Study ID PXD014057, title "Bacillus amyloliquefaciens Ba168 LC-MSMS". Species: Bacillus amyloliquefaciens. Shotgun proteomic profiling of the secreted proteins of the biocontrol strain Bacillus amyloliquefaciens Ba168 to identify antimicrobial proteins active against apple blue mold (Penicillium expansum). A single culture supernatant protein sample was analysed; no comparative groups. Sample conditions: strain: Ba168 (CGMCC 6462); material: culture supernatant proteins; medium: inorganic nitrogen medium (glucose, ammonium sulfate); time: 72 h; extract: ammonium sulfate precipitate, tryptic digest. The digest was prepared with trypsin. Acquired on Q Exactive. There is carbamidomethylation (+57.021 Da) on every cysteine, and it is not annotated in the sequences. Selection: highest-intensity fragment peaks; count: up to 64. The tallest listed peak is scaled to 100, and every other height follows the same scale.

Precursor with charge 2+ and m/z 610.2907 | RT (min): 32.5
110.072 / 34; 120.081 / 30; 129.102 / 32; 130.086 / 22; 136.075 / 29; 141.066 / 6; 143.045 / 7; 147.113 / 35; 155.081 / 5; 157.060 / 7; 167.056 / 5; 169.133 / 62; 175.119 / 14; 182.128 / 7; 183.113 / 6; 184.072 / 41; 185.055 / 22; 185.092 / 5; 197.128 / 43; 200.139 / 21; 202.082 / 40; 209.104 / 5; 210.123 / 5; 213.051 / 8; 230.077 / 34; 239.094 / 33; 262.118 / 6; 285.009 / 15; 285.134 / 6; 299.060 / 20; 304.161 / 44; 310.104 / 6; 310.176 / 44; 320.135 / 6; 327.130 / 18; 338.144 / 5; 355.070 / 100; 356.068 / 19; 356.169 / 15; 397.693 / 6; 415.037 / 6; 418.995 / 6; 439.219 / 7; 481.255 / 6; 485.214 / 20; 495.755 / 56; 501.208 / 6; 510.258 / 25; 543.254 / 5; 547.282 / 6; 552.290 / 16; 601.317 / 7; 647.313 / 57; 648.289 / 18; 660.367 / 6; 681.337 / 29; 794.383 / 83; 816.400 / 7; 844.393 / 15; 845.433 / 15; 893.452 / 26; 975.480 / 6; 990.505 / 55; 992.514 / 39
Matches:
#1 NDPVFHAEYK: 99%
PTMs: none
Mass error: -0.1 ppm
Intensity explained: 62%
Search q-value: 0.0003
Source protein: Tryptophan synthase beta chain (trpB, A2RH53)
Residues: 39-48
Precursor neutral mass: 1218.567 Da
Fragment assignments: y6 at 794.383, internal-PV-CO at 169.133, y5 at 647.313, y8²⁺ at 495.755, y8 at 990.505, y2 at 310.176, internal-PV at 197.128, a2 at 202.082, y1 at 147.113, b2 at 230.077, imm H at 110.072, y1-H2O at 129.102, imm F at 120.081, imm Y at 136.075, internal-PVFHAE at 681.337, y7 at 893.452, y4 at 510.258, y1-NH3 at 130.086, internal-FHAE at 485.214, b3 at 327.130, internal-PVFHA at 552.290, internal-FHA at 356.169, b2-NH3 at 213.051, y3 at 439.219, internal-FH at 285.134, y6²⁺ at 397.693, internal-HAEY at 501.208, internal-PVFH at 481.255, internal-HAE-H2O at 320.135, b3-NH3 at 310.104, internal-HA at 209.104, internal-HAE at 338.144